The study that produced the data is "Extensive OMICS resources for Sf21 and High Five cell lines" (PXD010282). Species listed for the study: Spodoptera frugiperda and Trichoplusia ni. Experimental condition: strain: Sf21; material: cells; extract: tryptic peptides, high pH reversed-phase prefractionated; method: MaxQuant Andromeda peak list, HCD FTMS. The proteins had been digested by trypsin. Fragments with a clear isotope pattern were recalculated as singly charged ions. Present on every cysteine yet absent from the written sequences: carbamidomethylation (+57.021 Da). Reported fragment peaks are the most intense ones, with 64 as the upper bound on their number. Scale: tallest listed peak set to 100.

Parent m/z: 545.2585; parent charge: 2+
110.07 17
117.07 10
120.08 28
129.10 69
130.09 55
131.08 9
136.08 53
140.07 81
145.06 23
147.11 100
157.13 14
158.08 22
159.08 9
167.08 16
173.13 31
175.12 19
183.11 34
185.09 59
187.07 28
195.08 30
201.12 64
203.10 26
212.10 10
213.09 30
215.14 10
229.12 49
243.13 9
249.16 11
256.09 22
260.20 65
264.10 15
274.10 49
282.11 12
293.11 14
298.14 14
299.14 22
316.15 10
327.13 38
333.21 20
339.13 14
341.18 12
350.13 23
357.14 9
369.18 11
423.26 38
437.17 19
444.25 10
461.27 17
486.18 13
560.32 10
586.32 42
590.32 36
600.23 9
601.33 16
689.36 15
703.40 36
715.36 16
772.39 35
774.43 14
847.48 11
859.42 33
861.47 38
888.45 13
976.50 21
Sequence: ETSGEYYLK - 0.99
Theoretical neutral mass: 1088.5026 Da | Precursor error: -0.1 ppm | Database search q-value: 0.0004 | Precursor neutral mass: 1088.502 Da
Ion assignments:
110.07 17 n/a
117.07 10 n/a
120.08 28 n/a
129.10 69 y1-18
130.09 55 y1-17
131.08 9 n/a
136.08 53 immonium Y
140.07 81 n/a
145.06 23 n/a
147.11 100 y1
157.13 14 n/a
158.08 22 n/a
159.08 9 n/a
167.08 16 n/a
173.13 31 n/a
175.12 19 n/a
183.11 34 n/a
185.09 59 n/a
187.07 28 n/a
195.08 30 n/a
201.12 64 n/a
203.10 26 a2
212.10 10 n/a
213.09 30 b2-18
215.14 10 n/a
229.12 49 n/a
243.13 9 n/a
249.16 11 n/a
256.09 22 internal SGE-18
260.20 65 y2
264.10 15 n/a
274.10 49 internal SGE
282.11 12 n/a
293.11 14 n/a
298.14 14 n/a
299.14 22 n/a
316.15 10 n/a
327.13 38 n/a
333.21 20 n/a
339.13 14 n/a
341.18 12 n/a
350.13 23 internal GEY
357.14 9 b4-18
369.18 11 n/a
423.26 38 y3
437.17 19 internal SGEY
444.25 10 n/a
461.27 17 n/a
486.18 13 b5-18
560.32 10 n/a
586.32 42 y4
590.32 36 n/a
600.23 9 n/a
601.33 16 n/a
689.36 15 n/a
703.40 36 n/a
715.36 16 y5
772.39 35 y6
774.43 14 n/a
847.48 11 n/a
859.42 33 y7
861.47 38 n/a
888.45 13 n/a
976.50 21 n/a